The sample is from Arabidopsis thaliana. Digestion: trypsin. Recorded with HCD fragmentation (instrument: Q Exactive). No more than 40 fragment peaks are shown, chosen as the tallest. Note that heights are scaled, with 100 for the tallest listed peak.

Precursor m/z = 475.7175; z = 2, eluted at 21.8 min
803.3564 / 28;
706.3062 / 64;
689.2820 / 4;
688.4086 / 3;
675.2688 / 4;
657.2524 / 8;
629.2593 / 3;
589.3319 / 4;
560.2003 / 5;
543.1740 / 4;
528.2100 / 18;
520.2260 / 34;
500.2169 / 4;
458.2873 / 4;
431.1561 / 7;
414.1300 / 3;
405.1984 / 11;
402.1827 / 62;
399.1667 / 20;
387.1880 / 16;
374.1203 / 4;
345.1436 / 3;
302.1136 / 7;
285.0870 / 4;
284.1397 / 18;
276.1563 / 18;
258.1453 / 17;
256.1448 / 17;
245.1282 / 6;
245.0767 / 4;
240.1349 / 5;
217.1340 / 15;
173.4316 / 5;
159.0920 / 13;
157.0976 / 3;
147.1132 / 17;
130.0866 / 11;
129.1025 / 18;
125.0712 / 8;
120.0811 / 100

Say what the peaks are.
120.0811 -> F immonium, 129.1025 -> y1-H2O, 130.0866 -> y1-NH3, 147.1132 -> y1, 159.0920 -> W immonium, 217.1340 -> a2, 245.0767 -> internal-DE, 245.1282 -> b2, 256.1448 -> internal-PW-CO, 258.1453 -> y2-H2O, 276.1563 -> y2, 284.1397 -> internal-PW, 302.1136 -> internal-WD, 345.1436 -> y5-NH3 2+, 374.1203 -> internal-DEE, 387.1880 -> y3-H2O, 399.1667 -> internal-PWD, 402.1827 -> y6 2+, 405.1984 -> y3, 431.1561 -> internal-WDE, 520.2260 -> y4, 528.2100 -> internal-PWDE, 560.2003 -> internal-WDEE, 657.2524 -> internal-PWDEE, 689.2820 -> y5-NH3, 706.3062 -> y5, 803.3564 -> y6

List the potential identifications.
FPWDEEK
Certainty: 99%
Next best: nothing close